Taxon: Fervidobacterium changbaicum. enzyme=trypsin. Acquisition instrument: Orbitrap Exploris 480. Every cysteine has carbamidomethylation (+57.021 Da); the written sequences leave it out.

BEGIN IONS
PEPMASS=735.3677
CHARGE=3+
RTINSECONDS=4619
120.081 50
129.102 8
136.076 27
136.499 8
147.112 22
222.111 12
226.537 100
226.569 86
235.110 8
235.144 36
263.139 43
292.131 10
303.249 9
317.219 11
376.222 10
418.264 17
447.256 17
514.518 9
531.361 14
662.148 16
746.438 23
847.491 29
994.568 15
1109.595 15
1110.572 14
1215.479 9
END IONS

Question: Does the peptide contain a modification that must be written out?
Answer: The answer is no.

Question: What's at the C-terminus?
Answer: Lysine, symbol K.

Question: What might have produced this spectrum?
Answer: VYIAYQGGDQDFTSQLTAVK (99%)

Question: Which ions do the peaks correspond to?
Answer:
* 120.08 = imm F
* 129.10 = y1-H2O
* 136.08 = imm Y
* 147.11 = y1
* 235.11 = int(AY)
* 235.14 = a2
* 263.14 = b2
* 292.13 = int(YQ)
* 317.22 = y3
* 376.22 = b3
* 418.26 = y4
* 447.26 = b4
* 531.36 = y5
* 746.44 = y7
* 847.49 = y8
* 994.57 = y9
* 1109.60 = y10

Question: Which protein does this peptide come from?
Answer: Branched-chain amino acid ABC transporter substrate-binding protein (CBS1_07660, A0ABX5QSW6), residues 192 to 211.